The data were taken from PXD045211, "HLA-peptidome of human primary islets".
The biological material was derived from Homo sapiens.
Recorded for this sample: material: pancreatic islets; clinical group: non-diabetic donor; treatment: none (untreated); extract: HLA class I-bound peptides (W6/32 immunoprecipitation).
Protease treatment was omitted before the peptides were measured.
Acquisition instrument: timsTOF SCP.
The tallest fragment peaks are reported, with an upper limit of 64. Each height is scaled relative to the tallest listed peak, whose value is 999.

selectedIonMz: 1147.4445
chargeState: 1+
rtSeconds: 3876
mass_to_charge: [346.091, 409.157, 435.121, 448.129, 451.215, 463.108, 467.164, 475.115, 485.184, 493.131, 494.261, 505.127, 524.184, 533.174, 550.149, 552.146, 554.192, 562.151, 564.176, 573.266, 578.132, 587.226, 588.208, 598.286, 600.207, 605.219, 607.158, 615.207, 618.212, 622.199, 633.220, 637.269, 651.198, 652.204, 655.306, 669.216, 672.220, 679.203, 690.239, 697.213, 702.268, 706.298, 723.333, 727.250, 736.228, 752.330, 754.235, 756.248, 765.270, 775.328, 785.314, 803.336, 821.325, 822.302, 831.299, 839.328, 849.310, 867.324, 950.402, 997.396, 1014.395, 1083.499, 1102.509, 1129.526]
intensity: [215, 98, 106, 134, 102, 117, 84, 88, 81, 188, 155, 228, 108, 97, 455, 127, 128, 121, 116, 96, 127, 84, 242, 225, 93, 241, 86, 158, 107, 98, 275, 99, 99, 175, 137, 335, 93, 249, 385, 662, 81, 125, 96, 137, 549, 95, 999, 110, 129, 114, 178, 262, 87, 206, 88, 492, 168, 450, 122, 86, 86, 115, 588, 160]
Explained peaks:
y4	451.215
y5	598.286
y6	655.306
b3	346.091
b4	493.131
b5	550.149
b6	697.213
b7	754.235
b8	867.324
b9	1014.395
b6-CH4SO	633.220
b6-H2O	679.203
b7-CH4SO	690.239
b7-H2O	736.228
b8-H2O	849.310
b9-CH4SO	950.402
a6	669.216
a8	839.328
M(ox)GFG internal	409.157
DDM(ox)G internal	435.121
DM(ox)GF internal	467.164
Call: DDDM(ox)GFGLFD [confident, 99%]
PTMs: oxidation on M4 | Theoretical neutral mass: 1146.4176 Da | Precursor mass error: +17.1 ppm | Explained intensity: 52% | Bond coverage: 7 of 9 | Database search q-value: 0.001